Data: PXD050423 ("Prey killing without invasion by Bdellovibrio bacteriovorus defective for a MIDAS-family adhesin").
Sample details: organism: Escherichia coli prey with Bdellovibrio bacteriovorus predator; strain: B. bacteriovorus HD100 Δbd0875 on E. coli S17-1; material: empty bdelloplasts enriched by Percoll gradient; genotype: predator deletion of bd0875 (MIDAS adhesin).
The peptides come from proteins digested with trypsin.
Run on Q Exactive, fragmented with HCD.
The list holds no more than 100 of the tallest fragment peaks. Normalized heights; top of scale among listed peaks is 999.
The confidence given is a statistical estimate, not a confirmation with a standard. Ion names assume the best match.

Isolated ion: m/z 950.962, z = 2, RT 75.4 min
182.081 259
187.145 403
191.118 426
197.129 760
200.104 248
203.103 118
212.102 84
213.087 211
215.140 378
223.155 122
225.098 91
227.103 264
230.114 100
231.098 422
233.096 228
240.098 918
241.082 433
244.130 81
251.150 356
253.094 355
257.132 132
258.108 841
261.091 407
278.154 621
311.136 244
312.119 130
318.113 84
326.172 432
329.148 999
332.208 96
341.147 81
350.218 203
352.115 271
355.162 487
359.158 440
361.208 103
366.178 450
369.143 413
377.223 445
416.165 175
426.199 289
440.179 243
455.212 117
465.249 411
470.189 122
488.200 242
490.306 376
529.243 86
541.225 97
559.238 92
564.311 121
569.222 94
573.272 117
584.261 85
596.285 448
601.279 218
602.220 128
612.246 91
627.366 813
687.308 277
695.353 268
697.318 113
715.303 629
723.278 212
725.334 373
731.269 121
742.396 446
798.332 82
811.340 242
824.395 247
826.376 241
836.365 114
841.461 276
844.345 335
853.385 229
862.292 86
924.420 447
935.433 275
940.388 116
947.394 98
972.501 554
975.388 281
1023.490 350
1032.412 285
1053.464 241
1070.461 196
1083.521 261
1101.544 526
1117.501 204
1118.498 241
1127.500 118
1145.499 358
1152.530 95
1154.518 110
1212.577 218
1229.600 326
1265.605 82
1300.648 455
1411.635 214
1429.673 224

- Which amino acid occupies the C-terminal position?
  That is lysine (K).

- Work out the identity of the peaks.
  a2 (187.15); b2-H2O (197.13); b2 (215.14); y2 (278.15); int QEA-H2O (311.14); b3-H2O (326.17); int QEA (329.15); int TEQ-H2O (341.15); int HLV (350.22); int TEQ (359.16); int DHL (366.18); y3 (377.22); b4-NH3 (455.21); int VDHL (465.25); int TEQE (488.20); y4 (490.31); b5-NH3 (584.26); b5 (601.28); y5 (627.37); b12-H2O 2+ (697.32); y6 (742.40); y7 (841.46); y8 (972.50); y9-H2O (1083.52); y9 (1101.54); y10-NH3 (1212.58); y10 (1229.60); y11 (1300.65); b12 (1411.64); y12 (1429.67)

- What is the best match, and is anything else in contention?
  ITEQEAQEMVDHLVMK
Estimated probability: 0.99

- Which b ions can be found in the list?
  b2, b5 and b12.